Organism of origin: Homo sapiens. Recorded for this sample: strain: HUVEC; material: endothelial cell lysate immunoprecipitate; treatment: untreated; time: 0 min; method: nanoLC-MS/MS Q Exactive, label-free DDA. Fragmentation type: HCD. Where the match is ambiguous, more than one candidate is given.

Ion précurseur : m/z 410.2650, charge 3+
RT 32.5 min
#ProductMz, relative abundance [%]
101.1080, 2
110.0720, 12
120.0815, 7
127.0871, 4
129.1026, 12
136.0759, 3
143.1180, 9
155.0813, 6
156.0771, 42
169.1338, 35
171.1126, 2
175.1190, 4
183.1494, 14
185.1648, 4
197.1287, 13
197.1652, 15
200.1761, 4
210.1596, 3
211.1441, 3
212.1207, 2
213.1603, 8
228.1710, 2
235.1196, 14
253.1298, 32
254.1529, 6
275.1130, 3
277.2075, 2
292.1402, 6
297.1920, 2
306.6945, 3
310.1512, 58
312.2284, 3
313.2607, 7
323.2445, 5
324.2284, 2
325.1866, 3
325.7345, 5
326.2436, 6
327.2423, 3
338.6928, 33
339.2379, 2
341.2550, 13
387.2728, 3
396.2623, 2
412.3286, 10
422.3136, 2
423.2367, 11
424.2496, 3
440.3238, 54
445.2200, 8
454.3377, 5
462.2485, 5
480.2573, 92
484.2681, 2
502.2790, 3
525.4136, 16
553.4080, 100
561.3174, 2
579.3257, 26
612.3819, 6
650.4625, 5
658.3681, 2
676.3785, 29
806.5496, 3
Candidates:
#1 KVIVIPVGIGPH (confident)
Modifications: none; Molecular formula: C59H101N15O13; Calculated monoisotopic mass: 1227.7703 Da; Mass error: +2.3 ppm; Protein match: von Willebrand factor (VWF, P04275); Residues: 1408-1419
Fragment annotation: b5 = 553.41 | y5 = 480.26 | y3 = 310.15 | b4 = 440.32 | y1 = 156.08 | int. PV-CO = 169.13 | y7++ = 338.69 | y2 = 253.13 | y7 = 676.38 | y6 = 579.33 | a5 = 525.41 | y2-H2O = 235.12 | int. PV = 197.13 | b3 = 341.26 | imm H = 110.07 | y4 = 423.24 | a4 = 412.33 | int. GI-CO = 143.12 | int. VI = 213.16 | a3 = 313.26 | int. GP = 155.08 | int. IVI = 326.24 | y3-H2O = 292.14 | b3-H2O = 323.24 | b6 = 650.46 | b6++ = 325.73 | int. VI-CO = 185.16 | a2 = 200.18 | int. GP-CO = 127.09 | int. GIGP = 325.19 | b2-NH3 = 211.14 | int. VIV = 312.23 | b2-H2O = 210.16 | b8 = 806.55 | b2 = 228.17 | b4-H2O = 422.31 | int. GI = 171.11 | b3-NH3 = 324.23 | a1 = 101.11 | y4++ = 212.12 | b5++ = 277.21